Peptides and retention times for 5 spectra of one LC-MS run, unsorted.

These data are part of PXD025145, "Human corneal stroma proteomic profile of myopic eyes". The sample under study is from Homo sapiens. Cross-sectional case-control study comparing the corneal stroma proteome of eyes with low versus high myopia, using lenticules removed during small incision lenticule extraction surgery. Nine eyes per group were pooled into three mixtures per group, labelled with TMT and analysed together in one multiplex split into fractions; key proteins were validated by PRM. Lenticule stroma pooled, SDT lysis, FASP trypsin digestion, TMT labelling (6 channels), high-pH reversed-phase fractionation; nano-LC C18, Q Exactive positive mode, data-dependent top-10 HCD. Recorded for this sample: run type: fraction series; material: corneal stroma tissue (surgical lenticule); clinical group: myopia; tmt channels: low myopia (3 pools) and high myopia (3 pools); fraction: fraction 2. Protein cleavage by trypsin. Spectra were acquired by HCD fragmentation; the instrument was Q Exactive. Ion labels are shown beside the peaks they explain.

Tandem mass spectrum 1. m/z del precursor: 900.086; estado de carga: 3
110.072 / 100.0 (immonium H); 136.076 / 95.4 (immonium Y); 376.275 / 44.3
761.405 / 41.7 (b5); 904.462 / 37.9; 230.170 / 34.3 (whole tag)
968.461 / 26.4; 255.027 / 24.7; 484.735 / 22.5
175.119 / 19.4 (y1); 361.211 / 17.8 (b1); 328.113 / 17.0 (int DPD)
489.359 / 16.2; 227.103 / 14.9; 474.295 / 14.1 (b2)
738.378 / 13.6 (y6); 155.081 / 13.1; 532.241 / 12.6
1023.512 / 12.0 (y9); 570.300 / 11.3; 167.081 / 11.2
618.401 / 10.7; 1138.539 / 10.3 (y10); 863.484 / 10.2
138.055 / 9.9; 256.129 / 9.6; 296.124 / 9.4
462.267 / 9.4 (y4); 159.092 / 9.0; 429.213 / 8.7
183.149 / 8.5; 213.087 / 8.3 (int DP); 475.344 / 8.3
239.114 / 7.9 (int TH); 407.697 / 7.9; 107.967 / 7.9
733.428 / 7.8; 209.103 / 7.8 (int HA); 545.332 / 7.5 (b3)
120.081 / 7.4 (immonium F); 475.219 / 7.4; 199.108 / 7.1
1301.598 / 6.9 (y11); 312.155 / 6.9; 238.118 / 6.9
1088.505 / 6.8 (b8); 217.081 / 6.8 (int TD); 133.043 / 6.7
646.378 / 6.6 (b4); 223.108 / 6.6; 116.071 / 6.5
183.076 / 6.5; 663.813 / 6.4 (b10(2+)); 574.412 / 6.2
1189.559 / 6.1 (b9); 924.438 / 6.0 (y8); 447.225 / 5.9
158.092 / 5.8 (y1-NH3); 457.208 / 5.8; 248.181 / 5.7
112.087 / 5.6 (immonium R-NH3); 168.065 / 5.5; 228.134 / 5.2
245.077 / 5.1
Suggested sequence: [+229.1629]-MIATDPDDTHAYN[+0.9840]VADFESLSR
Est. probability: 99%
tR = 72.7 min

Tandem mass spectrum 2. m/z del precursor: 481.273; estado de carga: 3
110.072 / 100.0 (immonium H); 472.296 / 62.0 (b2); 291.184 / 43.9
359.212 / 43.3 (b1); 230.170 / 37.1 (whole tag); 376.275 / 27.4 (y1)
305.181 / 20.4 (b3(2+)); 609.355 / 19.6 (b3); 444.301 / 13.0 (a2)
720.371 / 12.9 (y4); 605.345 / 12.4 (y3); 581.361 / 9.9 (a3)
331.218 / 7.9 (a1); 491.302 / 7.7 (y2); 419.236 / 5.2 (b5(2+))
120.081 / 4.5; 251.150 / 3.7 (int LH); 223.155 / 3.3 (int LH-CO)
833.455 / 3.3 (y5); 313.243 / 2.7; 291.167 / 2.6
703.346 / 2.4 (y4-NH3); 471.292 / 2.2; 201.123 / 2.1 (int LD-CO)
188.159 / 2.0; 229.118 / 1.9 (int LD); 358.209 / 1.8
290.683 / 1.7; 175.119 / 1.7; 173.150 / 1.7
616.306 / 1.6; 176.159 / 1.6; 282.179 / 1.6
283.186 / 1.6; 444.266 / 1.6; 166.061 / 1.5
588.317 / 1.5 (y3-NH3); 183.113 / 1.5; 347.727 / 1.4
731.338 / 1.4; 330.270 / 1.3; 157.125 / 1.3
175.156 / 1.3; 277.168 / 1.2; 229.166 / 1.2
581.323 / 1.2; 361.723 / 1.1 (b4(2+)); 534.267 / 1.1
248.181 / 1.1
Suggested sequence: [+229.1629]-ELHLDNN[+0.9840]K[+229.1629]
Est. probability: 99%
tR = 29.6 min

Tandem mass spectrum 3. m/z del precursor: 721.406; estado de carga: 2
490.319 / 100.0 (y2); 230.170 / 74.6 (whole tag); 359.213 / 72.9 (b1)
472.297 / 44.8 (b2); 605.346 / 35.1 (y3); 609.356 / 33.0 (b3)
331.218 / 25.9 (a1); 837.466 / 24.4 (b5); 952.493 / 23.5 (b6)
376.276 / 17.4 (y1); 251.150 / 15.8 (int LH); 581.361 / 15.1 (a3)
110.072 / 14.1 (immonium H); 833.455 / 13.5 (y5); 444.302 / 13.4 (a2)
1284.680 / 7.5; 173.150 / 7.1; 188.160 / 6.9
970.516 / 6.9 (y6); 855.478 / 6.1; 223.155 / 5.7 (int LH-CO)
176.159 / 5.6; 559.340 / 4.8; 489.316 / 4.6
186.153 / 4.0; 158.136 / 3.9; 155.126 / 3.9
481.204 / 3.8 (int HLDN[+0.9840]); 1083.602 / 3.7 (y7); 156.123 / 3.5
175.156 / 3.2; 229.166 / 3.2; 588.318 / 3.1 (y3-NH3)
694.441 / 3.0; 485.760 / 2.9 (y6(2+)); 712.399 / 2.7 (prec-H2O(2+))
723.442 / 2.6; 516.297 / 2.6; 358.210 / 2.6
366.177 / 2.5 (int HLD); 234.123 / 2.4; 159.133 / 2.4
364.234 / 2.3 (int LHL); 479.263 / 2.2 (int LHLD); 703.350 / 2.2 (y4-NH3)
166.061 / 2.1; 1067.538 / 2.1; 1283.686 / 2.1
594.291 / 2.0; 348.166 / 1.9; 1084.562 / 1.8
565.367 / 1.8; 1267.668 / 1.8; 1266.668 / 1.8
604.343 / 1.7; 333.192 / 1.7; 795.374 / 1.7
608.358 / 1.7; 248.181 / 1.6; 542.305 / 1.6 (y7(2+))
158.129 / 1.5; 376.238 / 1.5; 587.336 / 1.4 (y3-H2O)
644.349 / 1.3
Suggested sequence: [+229.1629]-ELHLDN[+0.9840]NK[+229.1629]
Est. probability: 99%
tR = 30.6 min

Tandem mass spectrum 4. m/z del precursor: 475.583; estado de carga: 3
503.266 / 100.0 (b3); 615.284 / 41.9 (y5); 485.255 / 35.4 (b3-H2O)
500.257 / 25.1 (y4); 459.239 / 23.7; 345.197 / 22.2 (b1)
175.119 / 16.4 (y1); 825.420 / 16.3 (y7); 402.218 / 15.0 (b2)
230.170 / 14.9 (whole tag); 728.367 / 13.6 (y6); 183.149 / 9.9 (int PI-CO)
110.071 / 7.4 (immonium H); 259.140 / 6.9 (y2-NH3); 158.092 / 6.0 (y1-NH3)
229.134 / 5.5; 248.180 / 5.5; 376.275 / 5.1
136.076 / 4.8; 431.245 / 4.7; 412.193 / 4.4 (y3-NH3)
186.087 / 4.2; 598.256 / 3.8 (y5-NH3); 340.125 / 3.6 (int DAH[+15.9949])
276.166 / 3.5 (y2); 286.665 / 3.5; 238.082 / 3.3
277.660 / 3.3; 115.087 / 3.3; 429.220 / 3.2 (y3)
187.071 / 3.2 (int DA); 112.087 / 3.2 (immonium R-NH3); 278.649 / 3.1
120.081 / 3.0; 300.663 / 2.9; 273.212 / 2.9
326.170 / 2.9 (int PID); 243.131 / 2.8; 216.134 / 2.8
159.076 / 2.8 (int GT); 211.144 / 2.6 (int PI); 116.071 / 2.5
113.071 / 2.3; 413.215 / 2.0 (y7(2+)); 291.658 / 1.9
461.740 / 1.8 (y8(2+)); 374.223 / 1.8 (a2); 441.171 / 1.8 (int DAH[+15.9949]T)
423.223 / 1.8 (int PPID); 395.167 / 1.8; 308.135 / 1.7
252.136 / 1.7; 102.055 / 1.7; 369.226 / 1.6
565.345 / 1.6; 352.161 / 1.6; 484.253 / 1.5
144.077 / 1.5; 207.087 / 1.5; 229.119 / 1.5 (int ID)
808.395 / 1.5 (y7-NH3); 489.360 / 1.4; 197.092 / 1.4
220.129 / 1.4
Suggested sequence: [+229.1629]-DGTPPIDAH[+15.9949]TR
Est. probability: 90%
tR = 26.2 min

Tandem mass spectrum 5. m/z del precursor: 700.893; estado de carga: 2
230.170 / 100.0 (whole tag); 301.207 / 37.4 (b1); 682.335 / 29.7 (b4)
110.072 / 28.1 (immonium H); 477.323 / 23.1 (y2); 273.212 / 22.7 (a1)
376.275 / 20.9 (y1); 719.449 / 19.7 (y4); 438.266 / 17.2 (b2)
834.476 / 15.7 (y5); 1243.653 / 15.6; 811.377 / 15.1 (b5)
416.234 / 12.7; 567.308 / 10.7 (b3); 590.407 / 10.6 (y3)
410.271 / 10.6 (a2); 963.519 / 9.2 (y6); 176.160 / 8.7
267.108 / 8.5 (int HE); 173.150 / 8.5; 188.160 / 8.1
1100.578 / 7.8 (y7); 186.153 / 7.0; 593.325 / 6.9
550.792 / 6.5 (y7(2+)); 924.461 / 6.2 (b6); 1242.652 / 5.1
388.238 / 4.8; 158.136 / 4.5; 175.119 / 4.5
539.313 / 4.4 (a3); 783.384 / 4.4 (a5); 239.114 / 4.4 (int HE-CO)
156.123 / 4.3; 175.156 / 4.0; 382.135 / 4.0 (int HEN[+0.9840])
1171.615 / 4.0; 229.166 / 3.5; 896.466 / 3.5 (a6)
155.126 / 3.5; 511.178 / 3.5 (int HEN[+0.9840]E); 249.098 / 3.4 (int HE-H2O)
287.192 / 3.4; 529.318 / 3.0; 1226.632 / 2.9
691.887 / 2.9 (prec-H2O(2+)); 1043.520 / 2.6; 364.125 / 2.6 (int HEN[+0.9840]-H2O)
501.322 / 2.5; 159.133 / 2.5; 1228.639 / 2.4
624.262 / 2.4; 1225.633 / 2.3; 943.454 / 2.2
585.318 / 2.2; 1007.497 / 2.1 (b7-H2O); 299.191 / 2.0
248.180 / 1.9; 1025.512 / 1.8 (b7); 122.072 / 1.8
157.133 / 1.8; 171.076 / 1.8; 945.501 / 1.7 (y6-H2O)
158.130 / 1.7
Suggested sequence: [+229.1629]-AHEN[+0.9840]EITK[+229.1629]
Est. probability: 99%
tR = 16.7 min